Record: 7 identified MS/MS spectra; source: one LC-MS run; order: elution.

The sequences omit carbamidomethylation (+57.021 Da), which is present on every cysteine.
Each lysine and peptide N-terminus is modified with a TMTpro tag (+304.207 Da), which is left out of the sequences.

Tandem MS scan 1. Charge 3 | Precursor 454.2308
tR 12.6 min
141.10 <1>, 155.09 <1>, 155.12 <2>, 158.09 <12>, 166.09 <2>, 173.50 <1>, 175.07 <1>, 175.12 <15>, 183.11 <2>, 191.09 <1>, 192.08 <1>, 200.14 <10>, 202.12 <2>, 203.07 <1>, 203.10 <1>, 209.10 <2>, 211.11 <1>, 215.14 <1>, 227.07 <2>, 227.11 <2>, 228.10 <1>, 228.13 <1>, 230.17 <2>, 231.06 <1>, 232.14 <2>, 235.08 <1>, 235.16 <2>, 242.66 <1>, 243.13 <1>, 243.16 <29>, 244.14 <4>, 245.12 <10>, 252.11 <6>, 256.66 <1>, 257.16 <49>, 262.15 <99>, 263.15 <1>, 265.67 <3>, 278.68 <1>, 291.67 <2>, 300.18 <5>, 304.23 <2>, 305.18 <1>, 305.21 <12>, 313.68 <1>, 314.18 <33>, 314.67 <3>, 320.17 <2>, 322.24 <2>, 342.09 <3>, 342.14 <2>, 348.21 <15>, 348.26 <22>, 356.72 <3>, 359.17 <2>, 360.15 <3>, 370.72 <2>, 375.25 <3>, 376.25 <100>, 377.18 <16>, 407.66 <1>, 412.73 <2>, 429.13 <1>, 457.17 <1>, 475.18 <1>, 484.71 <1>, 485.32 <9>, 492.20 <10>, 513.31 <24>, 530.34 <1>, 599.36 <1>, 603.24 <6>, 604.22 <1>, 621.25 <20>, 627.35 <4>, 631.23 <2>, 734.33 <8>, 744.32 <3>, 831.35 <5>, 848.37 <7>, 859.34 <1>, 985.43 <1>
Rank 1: AHNIEDDSR, confident, 99%
Backbone bonds with an ion: 8 of 8
Fragment matches: 376.25 b1, 262.15 y2, 257.16 b2 2+, 314.18 b3 2+, 513.31 b2, 348.26 a1, 621.25 y5, 377.18 y3, 175.12 y1, 158.09 y1-NH3, 305.21 cleaved tag, 200.14 int(NI-CO), 245.12 y2-NH3, 492.20 y4, 485.32 a2, 734.33 y6, 848.37 y7, 252.11 int(HN), 603.24 y5-H2O, 831.35 y7-NH3, 244.14 y2-H2O, 627.35 b3, 360.15 y3-NH3, 370.72 b4 2+, 359.17 y3-H2O, 203.07 int(DS), 475.18 y4-NH3, 604.22 y5-NH3, 305.18 b3-H2O 2+, 215.14 int(IE-CO), 243.13 int(IE), 228.13 int(NI), 985.43 y8, 175.07 int(DS-CO), 231.06 int(DD), 599.36 a3, 484.71 y8-NH3 2+

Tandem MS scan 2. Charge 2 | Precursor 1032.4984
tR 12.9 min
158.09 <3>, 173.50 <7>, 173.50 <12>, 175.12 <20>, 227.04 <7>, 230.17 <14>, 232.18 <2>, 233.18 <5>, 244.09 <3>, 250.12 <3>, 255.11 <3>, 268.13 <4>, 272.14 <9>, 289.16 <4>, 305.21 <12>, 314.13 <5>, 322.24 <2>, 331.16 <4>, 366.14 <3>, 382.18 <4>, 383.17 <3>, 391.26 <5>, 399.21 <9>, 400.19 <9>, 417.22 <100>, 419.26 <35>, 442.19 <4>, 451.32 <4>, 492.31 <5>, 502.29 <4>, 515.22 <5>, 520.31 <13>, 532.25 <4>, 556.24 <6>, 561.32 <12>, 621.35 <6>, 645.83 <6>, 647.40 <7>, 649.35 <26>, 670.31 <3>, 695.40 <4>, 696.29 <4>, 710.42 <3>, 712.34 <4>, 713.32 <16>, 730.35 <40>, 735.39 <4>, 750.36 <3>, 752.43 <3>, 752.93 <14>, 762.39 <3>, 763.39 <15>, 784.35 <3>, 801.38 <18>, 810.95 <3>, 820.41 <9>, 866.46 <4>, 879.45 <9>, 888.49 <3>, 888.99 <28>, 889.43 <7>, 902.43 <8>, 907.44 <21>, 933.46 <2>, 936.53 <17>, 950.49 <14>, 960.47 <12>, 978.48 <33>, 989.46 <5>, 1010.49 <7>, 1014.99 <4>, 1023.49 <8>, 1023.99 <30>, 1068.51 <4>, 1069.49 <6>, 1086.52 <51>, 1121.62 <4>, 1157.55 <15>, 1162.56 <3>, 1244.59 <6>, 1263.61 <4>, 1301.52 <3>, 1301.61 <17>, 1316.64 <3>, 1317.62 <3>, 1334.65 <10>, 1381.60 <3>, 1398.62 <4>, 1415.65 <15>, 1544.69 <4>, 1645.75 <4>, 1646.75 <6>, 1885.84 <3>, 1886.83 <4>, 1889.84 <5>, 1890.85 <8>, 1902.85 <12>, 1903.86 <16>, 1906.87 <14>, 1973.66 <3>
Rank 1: NTENGSAPSTAPTDQNR, confident, 99%
Backbone bonds with an ion: 15 of 16
Fragment matches: 417.22 y3, 1086.52 y10, 730.35 y6, 419.26 b1, 978.48 b7, 1023.99 precursor-NH3 2+, 649.35 b3, 907.44 b6, 175.12 y1, 801.38 y7, 1301.61 y13, 713.32 y6-NH3, 1415.65 y14, 1157.55 y11, 763.39 b4, 950.49 a7, 520.31 b2, 960.47 b7-H2O, 305.21 cleaved tag, 1334.65 b11, 400.19 y3-NH3, 820.41 b5, 399.21 y3-H2O, 879.45 a6, 272.14 y2-NH3, 1023.49 precursor-H2O 2+, 902.43 y8, 889.43 b6-H2O, 1244.59 y12, 621.35 a3, 1646.75 y16 iso1, 556.24 int(PTDQN), 1069.49 y10-NH3, 989.46 y9, 515.22 y4-NH3, 492.31 a2, 391.26 a1, 314.13 int(PTD), 442.19 int(PTDQ), 532.25 y4, 1544.69 y15, 1068.51 y10-H2O, 289.16 y2, 735.39 a4, 1645.75 y16, 502.29 b2-H2O, 1263.61 b10, 712.34 y6-H2O, 1398.62 y14-NH3, 784.35 y7-NH3, 1317.62 b11-NH3, 1162.56 b9, 1316.64 b11-H2O, 158.09 y1-NH3, 244.09 int(EN)

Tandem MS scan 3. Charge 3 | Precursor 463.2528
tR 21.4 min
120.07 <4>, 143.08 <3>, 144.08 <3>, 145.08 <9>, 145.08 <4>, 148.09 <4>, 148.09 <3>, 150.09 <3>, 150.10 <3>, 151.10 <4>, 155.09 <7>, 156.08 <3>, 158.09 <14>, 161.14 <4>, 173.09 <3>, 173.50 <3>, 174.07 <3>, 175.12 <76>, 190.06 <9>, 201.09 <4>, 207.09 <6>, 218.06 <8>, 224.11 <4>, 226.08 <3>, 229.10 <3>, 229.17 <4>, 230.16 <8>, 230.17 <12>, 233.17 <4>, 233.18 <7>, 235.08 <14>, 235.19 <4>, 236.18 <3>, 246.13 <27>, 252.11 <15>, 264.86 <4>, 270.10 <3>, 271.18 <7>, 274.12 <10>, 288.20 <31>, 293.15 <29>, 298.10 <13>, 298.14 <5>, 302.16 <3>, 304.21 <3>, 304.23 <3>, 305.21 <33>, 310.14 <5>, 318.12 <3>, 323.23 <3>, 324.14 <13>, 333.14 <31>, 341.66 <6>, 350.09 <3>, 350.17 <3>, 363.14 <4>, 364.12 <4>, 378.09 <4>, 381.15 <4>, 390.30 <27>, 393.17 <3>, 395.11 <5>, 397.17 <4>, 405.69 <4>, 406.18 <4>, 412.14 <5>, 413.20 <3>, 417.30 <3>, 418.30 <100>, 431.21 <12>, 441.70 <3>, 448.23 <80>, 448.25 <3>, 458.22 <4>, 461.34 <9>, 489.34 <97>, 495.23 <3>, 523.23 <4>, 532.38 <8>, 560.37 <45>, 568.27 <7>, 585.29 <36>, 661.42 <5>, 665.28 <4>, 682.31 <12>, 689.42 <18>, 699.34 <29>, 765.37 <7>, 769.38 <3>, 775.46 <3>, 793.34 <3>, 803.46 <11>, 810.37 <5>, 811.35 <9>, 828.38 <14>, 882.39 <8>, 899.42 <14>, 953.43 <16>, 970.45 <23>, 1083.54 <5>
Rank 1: LAAENHCLR, confident, 99%
Backbone bonds with an ion: 8 of 8
Fragment matches: 418.30 b1, 489.34 b2, 448.23 y3, 175.12 y1, 560.37 b3, 585.29 y4, 305.21 cleaved tag, 288.20 y2, 699.34 y5, 293.15 y4 2+, 246.13 int(CL-CO), 390.30 a1, 970.45 y8, 689.42 b4, 953.43 y8-NH3, 252.11 int(NH), 899.42 y7, 158.09 y1-NH3, 828.38 y6, 298.10 int(HC), 431.21 y3-NH3, 682.31 y5-NH3, 803.46 b5, 274.12 int(CL), 811.35 y6-NH3, 461.34 a2, 532.38 a3, 882.39 y7-NH3, 568.27 y4-NH3, 271.18 y2-NH3, 341.66 y5-NH3 2+, 661.42 a4, 412.14 int(NHC), 810.37 y6-H2O, 381.15 int(ENH), 405.69 y6-H2O 2+, 406.18 y6-NH3 2+, 201.09 int(AE), 224.11 int(NH-CO), 363.14 int(ENH-H2O), 143.08 int(AA), 441.70 y7-NH3 2+, 350.17 y5 2+, 173.09 int(AE-CO), 270.10 int(HC-CO), 775.46 a5

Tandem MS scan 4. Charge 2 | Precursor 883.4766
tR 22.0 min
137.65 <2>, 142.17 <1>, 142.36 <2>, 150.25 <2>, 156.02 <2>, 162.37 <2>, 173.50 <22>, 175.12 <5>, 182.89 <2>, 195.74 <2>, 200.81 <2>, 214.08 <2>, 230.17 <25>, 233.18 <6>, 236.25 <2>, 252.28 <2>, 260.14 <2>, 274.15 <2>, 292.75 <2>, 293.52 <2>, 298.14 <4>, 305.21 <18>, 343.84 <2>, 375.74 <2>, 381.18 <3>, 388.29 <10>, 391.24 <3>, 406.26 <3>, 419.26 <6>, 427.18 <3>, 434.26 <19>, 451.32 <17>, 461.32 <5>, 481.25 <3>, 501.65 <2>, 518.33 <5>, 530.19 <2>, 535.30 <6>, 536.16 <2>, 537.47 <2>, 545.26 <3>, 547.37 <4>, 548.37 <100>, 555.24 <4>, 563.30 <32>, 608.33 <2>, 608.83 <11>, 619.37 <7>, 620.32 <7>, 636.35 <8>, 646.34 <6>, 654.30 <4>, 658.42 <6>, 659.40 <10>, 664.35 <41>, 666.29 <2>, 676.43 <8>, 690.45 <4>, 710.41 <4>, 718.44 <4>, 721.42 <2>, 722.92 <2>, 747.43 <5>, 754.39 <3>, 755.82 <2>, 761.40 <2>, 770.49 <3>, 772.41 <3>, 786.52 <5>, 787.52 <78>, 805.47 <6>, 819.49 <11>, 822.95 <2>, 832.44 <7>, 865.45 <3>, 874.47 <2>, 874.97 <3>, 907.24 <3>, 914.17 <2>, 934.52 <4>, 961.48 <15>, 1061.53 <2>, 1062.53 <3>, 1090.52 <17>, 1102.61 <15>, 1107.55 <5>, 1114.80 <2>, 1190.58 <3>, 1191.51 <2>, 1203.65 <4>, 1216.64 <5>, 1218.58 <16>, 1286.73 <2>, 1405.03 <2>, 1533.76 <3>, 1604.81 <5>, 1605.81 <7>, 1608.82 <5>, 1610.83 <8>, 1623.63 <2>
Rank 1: EETPAEEQPK, confident, 99%
Backbone bonds with an ion: 9 of 9
Fragment matches: 548.37 y2, 664.35 b3, 563.30 b2, 434.26 b1, 305.21 cleaved tag, 451.32 y1, 1090.52 b7, 1218.58 b8, 1102.61 y7, 961.48 b6, 659.40 y3-NH3, 636.35 a3, 676.43 y3, 832.44 b5, 535.30 a2, 646.34 b3-H2O, 805.47 y4, 658.42 y3-H2O, 1203.65 y8, 298.14 int(PAE), 555.24 int(PAEEQ), 934.52 y5, 1190.58 a8, 427.18 int(PAEE), 1062.53 a7, 874.97 precursor-NH3 2+, 406.26 a1, 874.47 precursor-H2O 2+, 761.40 b4

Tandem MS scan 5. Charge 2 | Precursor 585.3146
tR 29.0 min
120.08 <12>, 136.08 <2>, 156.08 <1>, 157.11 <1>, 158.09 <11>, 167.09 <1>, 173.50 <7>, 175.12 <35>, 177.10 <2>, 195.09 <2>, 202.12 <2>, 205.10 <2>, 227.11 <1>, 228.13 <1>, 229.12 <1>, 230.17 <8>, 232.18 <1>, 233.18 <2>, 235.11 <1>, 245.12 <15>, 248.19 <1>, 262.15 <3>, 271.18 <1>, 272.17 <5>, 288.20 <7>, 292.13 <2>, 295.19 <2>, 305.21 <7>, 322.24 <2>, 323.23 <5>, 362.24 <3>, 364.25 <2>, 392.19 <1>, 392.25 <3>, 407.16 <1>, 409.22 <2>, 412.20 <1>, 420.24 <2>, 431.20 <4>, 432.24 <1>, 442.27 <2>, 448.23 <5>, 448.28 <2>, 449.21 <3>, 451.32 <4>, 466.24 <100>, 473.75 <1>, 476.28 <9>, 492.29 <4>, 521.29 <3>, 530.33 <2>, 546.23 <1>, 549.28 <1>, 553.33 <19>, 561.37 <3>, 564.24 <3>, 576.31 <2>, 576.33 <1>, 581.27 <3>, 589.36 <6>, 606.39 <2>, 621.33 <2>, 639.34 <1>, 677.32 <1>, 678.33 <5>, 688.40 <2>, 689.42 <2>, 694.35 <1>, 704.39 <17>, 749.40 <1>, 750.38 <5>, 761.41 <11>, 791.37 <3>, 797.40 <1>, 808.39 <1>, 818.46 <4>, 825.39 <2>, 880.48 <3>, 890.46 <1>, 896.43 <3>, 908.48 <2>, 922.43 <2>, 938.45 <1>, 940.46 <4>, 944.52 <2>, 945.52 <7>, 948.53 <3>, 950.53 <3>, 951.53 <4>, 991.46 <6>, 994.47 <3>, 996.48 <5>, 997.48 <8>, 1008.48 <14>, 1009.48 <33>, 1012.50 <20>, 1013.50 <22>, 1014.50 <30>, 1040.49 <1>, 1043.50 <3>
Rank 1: GNLDGFSR, confident, 99%
Backbone bonds with an ion: 7 of 7
Fragment matches: 466.24 y4, 175.12 y1, 704.39 b4, 245.12 y2-NH3, 120.08 imm. F, 158.09 y1-NH3, 761.41 b5, 476.28 b2, 305.21 cleaved tag, 589.36 b3, 448.23 y4-H2O, 581.27 y5, 564.24 y5-NH3, 449.21 y4-NH3, 791.37 y7-NH3, 262.15 y2, 362.24 b1, 880.48 a6, 561.37 a3, 177.10 int(GF-CO), 576.31 precursor-H2O 2+, 292.13 int(GFS), 205.10 int(GF), 409.22 y3, 908.48 b6, 448.28 a2, 157.11 y1-H2O, 235.11 int(FS), 229.12 int(LD), 392.19 y3-NH3, 808.39 y7, 228.13 int(NL), 407.16 int(DGFS), 677.32 y6-NH3, 694.35 y6

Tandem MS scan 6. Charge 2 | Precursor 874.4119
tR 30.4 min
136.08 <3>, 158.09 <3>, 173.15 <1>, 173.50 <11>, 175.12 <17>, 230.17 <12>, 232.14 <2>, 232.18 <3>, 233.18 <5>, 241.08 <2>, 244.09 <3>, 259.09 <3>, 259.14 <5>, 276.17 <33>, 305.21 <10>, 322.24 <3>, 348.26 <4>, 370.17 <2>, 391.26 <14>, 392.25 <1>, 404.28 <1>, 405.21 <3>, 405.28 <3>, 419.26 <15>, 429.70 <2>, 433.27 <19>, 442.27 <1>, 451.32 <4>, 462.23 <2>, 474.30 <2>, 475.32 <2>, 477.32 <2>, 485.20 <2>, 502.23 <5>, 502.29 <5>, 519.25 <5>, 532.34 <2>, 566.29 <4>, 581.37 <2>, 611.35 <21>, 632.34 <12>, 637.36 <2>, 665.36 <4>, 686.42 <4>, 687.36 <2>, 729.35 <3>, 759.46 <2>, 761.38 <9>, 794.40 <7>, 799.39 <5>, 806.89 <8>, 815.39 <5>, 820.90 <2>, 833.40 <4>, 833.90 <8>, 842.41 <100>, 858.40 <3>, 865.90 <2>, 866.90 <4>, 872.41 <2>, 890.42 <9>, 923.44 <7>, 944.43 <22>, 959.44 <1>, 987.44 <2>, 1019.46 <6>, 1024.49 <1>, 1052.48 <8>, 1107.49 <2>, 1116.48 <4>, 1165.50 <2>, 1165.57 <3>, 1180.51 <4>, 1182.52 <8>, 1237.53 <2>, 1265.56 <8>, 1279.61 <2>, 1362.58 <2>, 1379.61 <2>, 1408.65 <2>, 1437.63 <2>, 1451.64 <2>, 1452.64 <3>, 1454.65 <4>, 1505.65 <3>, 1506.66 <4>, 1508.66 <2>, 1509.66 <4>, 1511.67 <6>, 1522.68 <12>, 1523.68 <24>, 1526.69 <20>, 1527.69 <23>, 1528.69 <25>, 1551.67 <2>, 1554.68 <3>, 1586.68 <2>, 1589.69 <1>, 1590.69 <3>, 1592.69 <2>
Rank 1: NM(ox)YEEEINETR, confident, 99%
Backbone bonds with an ion: 10 of 10
Fragment matches: 842.41 precursor-CH4SO 2+, 276.17 y2, 175.12 y1, 419.26 b1, 391.26 a1, 632.34 y5, 305.21 cleaved tag, 890.42 y7, 761.38 y6, 1052.48 b6-CH4SO, 1265.56 y10-CH4SO, 1182.52 y9, 923.44 b5-CH4SO, 794.40 b4-CH4SO, 1019.46 y8, 259.14 y2-NH3, 502.23 y4-NH3, 502.29 b2-CH4SO, 519.25 y4, 1116.48 b6, 1454.65 b9-H2O, 566.29 b2, 665.36 b3-CH4SO, 405.21 y3, 158.09 y1-NH3, 858.40 b4, 136.08 imm. Y, 1165.57 b7-CH4SO, 729.35 b3, 987.44 b5, 872.41 y7-H2O, 1165.50 y9-NH3, 865.90 precursor-NH3 2+, 1408.65 b9-CH4SO, 1279.61 b8-CH4SO, 959.44 a5

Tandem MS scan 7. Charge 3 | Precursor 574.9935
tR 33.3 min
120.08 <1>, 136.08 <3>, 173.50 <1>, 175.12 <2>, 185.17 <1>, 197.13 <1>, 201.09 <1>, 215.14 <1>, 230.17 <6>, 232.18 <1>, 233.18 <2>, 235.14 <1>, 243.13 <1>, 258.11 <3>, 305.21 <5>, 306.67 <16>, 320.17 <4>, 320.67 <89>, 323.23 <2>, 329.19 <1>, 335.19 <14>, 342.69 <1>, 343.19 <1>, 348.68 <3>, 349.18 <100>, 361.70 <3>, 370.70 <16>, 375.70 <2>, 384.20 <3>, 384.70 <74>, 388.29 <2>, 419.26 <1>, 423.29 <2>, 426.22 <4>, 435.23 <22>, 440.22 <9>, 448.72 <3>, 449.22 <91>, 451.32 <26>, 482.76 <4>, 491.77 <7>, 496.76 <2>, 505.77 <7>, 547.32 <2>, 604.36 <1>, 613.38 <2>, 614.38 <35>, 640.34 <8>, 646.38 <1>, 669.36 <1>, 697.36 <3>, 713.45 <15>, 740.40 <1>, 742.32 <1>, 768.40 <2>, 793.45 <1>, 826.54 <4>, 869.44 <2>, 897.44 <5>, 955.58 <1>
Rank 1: SDFNEIVYK, fairly confident, 90%
Backbone bonds with an ion: 5 of 8
Fragment matches: 614.38 y2, 451.32 y1, 713.45 y3, 305.21 cleaved tag, 826.54 y4, 136.08 imm. Y, 955.58 y5, 120.08 imm. F

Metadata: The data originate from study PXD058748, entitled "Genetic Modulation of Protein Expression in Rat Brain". The biological source of the sample is Rattus norvegicus. The sample: material: whole brain. The sample was digested using trypsin. How were the spectra acquired? On Orbitrap Fusion, using HCD.